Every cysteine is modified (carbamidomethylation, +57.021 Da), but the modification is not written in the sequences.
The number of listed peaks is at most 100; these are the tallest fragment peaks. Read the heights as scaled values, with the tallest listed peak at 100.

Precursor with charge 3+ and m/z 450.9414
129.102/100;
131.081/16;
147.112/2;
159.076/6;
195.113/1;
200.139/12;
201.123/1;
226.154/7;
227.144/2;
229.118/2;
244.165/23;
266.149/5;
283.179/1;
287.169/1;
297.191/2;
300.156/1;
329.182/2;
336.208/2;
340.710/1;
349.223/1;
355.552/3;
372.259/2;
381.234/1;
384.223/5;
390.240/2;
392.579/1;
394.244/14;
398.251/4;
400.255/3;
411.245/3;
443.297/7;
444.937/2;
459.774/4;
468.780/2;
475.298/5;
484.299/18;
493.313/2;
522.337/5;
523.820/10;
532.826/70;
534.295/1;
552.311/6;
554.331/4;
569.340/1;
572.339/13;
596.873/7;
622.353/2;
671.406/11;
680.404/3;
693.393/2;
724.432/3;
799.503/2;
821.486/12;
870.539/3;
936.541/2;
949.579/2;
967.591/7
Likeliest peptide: SAKPPAKVEAKPK 0.99
Mods: none
Formula: C61H107N17O17
Calculated mass: 1349.8031 Da
Matched intensity: 91%
Cleavages seen: 11 of 12
Protein match: Non-histone chromosomal protein HMG-14 (HMGN1, P05114)
Taxon: Homo sapiens
Observed mass: 1349.802 Da
Order not fixed by the main ion series: S1-A2
Annotated peaks: y1 +K = 147.112, y2 +P = 244.165, y3 +K = 372.259, y4 +A = 443.297, y5 +E = 572.339, y6 +V = 671.406, y6^2+ = 336.208, y7 +K = 799.503, y7^2+ = 400.255, y8 +A = 870.539, y9 +P = 967.591, y9^2+ = 484.299, y10^2+ +P = 532.826, y10^3+ = 355.552, y11^2+ +K = 596.873, y11^3+ = 398.251, b2 +SA = 159.076, b3 +K = 287.169, b4 +P = 384.223, b6 +PA = 552.311, b7 +K = 680.404, b7^2+ = 340.710, b8^2+ +V = 390.240, b11^2+ +EAK = 554.331, y1-H2O = 129.102, y2-H2O = 226.154, y9-H2O = 949.579, y9-H2O^2+ = 475.298, y10-H2O^2+ = 523.820, b8-H2O^2+ = 381.234, a2 = 131.081, parent-H2O^3+ = 444.937, internal PP = 195.113, internal AK = 200.139, internal VE-CO = 201.123, internal VE = 229.118, internal PPA = 266.149, internal AKP = 297.191, internal VEA = 300.156, internal EAK = 329.182, internal AKPP = 394.244, internal PPAKV = 493.313, internal PPAKVE = 622.353

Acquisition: Organism(s): Homo sapiens. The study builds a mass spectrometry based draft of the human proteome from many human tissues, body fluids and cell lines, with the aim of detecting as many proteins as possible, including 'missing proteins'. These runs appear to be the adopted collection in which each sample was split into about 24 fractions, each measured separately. Peptide fragmentation: HCD.